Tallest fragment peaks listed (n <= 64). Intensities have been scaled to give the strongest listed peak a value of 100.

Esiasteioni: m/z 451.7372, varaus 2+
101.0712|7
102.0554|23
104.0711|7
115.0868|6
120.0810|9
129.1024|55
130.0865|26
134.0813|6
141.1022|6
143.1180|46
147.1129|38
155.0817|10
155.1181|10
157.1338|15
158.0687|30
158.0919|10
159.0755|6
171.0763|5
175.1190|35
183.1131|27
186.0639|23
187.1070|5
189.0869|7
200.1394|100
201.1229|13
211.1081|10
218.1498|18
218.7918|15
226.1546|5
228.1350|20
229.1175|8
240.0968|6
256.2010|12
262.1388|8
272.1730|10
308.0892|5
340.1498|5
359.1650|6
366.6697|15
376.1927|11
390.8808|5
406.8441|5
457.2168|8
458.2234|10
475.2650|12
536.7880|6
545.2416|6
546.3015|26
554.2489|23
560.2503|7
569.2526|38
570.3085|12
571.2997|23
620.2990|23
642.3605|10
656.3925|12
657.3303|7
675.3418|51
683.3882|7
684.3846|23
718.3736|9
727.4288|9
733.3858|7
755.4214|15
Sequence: (cam)-GLEAVSNR [about even]
Interpreted peaks: a2 at 200.1394, y6 at 675.3418, y1 at 175.1190, y5 at 546.3015, immonium E at 102.0554, b2 at 228.1350, y4 at 475.2650, y3 at 376.1927, y1-NH3 at 158.0919, y6-H2O at 657.3303, y3-NH3 at 359.1650

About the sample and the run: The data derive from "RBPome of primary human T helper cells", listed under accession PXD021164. Organism of origin: Homo sapiens. Experimental condition: material: CD4+ T helper cells (TH0 culture); treatment: UV crosslinking; extract: oligo-dT RNA interactome capture eluate, RNase treated. The digestion used trypsin. The fragmentation method was HCD, and the measurements were made on Q Exactive HF.